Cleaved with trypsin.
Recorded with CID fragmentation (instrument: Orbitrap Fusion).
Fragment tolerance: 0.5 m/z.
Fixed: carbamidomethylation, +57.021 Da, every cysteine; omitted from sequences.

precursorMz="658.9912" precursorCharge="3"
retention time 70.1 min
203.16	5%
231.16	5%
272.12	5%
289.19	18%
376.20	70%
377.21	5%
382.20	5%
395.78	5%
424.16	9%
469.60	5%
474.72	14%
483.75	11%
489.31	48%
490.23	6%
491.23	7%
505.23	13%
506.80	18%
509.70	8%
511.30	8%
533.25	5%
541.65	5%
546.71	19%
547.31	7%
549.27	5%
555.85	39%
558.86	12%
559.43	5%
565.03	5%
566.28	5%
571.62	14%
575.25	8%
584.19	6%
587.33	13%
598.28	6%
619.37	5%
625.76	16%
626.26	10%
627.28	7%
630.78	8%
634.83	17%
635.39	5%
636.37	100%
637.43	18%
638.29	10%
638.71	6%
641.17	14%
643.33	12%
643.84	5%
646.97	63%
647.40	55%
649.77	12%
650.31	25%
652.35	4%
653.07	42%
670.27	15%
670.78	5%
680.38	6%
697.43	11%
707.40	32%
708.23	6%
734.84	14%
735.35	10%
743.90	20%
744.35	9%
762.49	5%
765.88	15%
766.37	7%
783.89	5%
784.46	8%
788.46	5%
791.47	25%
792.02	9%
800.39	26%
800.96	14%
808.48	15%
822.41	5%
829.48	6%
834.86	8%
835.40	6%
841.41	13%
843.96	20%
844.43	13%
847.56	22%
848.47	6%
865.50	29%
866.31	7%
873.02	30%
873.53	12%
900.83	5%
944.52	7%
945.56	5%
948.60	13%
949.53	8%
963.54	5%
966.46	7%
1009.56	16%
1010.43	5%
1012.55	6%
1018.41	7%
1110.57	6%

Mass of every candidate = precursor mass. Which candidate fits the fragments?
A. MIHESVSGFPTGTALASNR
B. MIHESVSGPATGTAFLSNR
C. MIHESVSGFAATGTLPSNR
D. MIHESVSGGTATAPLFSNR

Answer: B
Matches among the b and y ions: 13 for A, 27 for B, 13 for C and 14 for D.

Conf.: near certain
Interpreted peaks: y2 (289.19) | y3 (376.20) | y4 (489.31) | y5 (636.37) | y6 (707.40) | y7 (808.48) | y8 (865.50) | y9 (966.46) | y9++ (483.75) | b3 (382.20) | b4 (511.30) | b5 (598.28) | b6 (697.43) | b7 (784.46) | b8 (841.41) | b10 (1009.56) | b10++ (505.23) | b11 (1110.57) | b11++ (555.85) | b13++ (634.83) | b14++ (670.27) | b15++ (743.90) | b16++ (800.39) | b17++ (843.96) | y2-NH3 (272.12) | y5-NH3 (619.37) | y11-H2O++ (558.86) | y12-H2O++ (587.33) | b7-H2O (766.37) | b15-H2O++ (734.84) | y7-NH3 or b16-H2O++ (791.47) | prec-H2O+++ (653.07) | y3 13C (377.21) | y4 13C (490.23) | y5 13C (637.43) | y6 13C (708.23) | y8 13C (866.31) | b10 13C (1010.43)